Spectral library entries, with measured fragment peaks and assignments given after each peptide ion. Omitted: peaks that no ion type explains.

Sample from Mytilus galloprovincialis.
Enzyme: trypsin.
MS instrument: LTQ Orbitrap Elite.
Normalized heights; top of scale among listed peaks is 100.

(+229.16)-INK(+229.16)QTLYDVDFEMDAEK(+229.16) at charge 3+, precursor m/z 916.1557
102.055 2 E immonium
120.080 9 F immonium
136.075 3 Y immonium
230.170 100 intact tag
315.259 15 a1
330.128 3 internal-DVD
343.254 12 b1
376.275 23 y1
407.779 4 b3^2
457.295 7 b2
505.317 14 y2
513.328 2 b5-H2O^2
576.354 41 y3
691.379 23 y4
786.557 10 a3
822.421 26 y5
942.606 19 b4
951.464 10 y6
963.024 4 b12^2
1043.655 28 b5
1098.533 13 y7
1128.743 8 a6
1156.734 16 b6
1213.542 12 y8
1427.655 4 y10
1434.819 36 b8
1648.906 33 b10
How sure: secure, 99%

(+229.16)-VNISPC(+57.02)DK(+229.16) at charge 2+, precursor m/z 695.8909
133.042 1 C(cam) immonium
230.170 100 intact tag
301.243 27 a1
315.166 1 internal-NIS
329.238 24 b1
373.117 3 internal-PC(+57.02)D
376.275 30 y1
415.285 5 a2
443.280 43 b2
460.147 1 internal-SPC(+57.02)D
491.301 5 y2
528.370 20 a3
556.364 17 b3
615.401 4 a4
625.386 2 b4-H2O
643.396 21 b4
651.333 7 y3
748.385 43 y4
835.416 22 y5
948.502 5 y6
1015.505 6 b7
1045.511 1 y7-NH3
1062.544 9 y7
1390.776 15 precursor
How sure: secure, 99%

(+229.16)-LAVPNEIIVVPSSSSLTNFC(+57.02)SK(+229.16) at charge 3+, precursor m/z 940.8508
102.054 5 E immonium
157.096 2 internal-PS-CO
167.080 2 internal-PS-H2O
185.090 3 internal-PS
197.127 2 internal-VP
198.085 1 internal-TN-H2O
212.101 11 internal-PN
216.095 1 internal-TN
226.081 4 internal-NE-H2O
230.169 20 intact tag
244.090 3 internal-NE
254.112 4 internal-PSS-H2O
272.122 2 internal-PSS
315.257 2 a1
323.132 1 internal-PNE-H2O
341.143 23 internal-PNE
343.252 7 b1
357.175 2 internal-NEI
376.273 8 y1
386.293 2 a2
414.288 23 b2
440.211 1 internal-VPNE
446.185 1 internal-PSSSS
454.227 2 internal-PNEI
463.305 9 y2
485.360 6 a3
513.356 95 b3
567.308 1 internal-PNEII
610.409 4 b4
623.333 17 y3
724.450 28 b5
770.400 12 y4
825.497 11 a6
853.491 100 b6
884.443 11 y5
938.578 2 a7
966.575 40 b7
968.467 1 y6-NH3
985.491 12 y6
1079.658 9 b8
1098.575 4 y7
1178.722 5 b9
1185.605 5 y8
1359.663 2 y10
1525.732 3 y12-H2O
1543.750 18 y12
1724.857 2 y14-NH3
How sure: secure, 99%